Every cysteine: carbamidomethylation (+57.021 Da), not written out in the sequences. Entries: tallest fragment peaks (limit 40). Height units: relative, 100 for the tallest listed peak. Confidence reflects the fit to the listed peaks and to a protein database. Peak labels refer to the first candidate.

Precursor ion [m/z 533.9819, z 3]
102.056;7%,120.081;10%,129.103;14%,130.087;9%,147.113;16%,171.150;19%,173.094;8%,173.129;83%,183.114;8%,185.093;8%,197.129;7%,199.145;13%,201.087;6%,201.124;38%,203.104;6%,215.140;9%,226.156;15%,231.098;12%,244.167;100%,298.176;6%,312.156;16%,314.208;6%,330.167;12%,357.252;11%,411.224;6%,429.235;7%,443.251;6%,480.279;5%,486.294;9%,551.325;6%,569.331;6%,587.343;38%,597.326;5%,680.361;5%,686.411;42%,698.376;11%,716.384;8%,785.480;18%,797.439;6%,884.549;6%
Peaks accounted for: 147.113 is y_1 +K | 244.167 is y_2 +P | 357.252 is y_3 +I | 486.294 is y_4 +E | 686.411 is y_6 +VT | 785.480 is y_7 +V | 884.549 is y_8 +V | 201.124 is b_2 +SL | 314.208 is b_3 +L | 587.343 is b_6 +TTA | 716.384 is b_7 +E | 129.103 is y_1-H2O | 130.087 is y_1-NH3 | 226.156 is y_2-H2O | 183.114 is b_2-H2O | 569.331 is b_6-H2O | 698.376 is b_7-H2O | 797.439 is b_8-H2O | 173.129 is a_2 | 171.150 is internal VV-CO | 173.094 is internal TA | 185.093 is internal TT-H2O | 197.129 is internal LT-H2O | 199.145 is internal VV | 201.087 is internal AE | 203.104 is internal TT | 215.140 is internal LT | 231.098 is internal TE | 312.156 is internal VTE-H2O | 330.167 is internal VTE | 429.235 is internal VVTE | 443.251 is internal VTEI | 102.056 is imm E
Putative peptide: SLLTTAEVVVTEIPK, probability 0.99
PTMs: none
Elemental formula: C72H126N16O24
Error: +6.7 ppm
Explained intensity: 93%
Cleavages seen: 10 of 14
Source protein: 60 kDa heat shock protein, mitochondrial (HSPD1, P10809)
Neutral mass: 1598.924 Da

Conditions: The analysed material came from Homo sapiens. Experimental condition: method: Q Exactive, LC-MS/MS. Fragmentation = HCD.